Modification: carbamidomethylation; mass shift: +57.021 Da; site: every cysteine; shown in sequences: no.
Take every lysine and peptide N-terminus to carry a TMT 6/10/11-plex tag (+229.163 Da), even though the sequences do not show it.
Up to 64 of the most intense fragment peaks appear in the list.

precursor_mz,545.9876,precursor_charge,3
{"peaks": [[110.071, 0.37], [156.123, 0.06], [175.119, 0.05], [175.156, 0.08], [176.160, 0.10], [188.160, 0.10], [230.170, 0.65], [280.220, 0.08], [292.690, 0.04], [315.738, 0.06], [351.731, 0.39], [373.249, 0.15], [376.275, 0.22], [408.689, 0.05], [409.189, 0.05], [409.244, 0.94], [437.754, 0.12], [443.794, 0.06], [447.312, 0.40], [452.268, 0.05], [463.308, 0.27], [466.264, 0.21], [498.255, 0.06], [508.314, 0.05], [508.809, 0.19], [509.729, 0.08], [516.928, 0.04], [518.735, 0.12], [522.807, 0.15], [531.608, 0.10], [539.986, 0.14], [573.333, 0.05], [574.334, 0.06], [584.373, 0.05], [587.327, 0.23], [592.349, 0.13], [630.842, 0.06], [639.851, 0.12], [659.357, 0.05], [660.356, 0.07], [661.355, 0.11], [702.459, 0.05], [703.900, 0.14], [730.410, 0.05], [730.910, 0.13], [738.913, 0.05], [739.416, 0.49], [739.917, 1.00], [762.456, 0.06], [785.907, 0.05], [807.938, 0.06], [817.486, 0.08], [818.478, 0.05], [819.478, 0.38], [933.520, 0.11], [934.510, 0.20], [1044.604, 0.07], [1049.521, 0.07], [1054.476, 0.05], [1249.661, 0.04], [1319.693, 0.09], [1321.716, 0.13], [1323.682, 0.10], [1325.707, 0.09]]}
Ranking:
- KDDGGLESK [0.99]
Precursor error: -2.3 ppm
Bonds covered: 8 of 8
Protein: Epoxide hydrolase 1 (EPHX1L, E1C7F4)
Precursor neutral mass: 1634.941 Da
Explained peaks: b3²⁺ 409.24; whole tag 230.17; b2²⁺ 351.73; y6 819.48; y2 463.31; b7²⁺ 587.33; y1 376.28; b5²⁺ 466.26; y7 934.51; b6²⁺ 522.81; parent-H2O³⁺ 539.99; y3 592.35; b4²⁺ 437.75; b3 817.49; y8 1049.52; b6 1044.60; y3-H2O 574.33; b8²⁺ 630.84; y5 762.46; b2 702.46; parent²⁺ 818.48

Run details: Species of origin: Gallus gallus. Conditions of this sample: strain: specific-pathogen-free chicken; material: bursa of Fabricius; fraction: 5. Protease for the digest: trypsin. How were the spectra acquired? On Q Exactive Plus, using HCD.